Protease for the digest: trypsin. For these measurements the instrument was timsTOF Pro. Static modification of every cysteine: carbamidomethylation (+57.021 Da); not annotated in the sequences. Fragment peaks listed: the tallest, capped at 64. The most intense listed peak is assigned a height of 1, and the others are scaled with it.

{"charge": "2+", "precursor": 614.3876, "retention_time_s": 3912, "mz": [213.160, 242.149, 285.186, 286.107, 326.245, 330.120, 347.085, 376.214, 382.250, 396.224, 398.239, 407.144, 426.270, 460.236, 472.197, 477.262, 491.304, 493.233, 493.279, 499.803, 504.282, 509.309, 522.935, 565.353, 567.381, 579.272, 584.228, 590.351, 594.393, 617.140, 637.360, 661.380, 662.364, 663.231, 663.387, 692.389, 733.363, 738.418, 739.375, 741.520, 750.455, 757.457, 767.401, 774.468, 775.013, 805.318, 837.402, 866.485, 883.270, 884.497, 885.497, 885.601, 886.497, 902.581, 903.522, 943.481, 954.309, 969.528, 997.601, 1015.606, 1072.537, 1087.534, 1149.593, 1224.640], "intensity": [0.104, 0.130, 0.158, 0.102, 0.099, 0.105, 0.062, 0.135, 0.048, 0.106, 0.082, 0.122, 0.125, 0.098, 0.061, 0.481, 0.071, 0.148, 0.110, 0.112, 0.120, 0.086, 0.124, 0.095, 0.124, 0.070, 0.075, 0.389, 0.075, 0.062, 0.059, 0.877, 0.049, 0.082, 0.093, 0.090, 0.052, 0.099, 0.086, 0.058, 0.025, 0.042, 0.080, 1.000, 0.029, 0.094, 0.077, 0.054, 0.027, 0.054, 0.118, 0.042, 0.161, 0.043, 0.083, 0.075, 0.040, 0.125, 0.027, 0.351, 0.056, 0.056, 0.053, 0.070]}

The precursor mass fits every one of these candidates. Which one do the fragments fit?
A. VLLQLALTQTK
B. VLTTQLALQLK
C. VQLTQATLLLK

Answer: A (VLLQLALTQTK).

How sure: confident
Ions assigned:
ion	m/z
b2	213.160
internal LQ	242.149
b3	326.245
y3	376.214
internal LQLA	426.270
y4-NH3	460.236
y4	477.262
y9-NH3^2	499.803
b5	567.381
y5	590.351
y6	661.380
y7	774.468
y8-H2O	884.497
y8-NH3	885.497
y9-H2O	997.601
y9	1015.606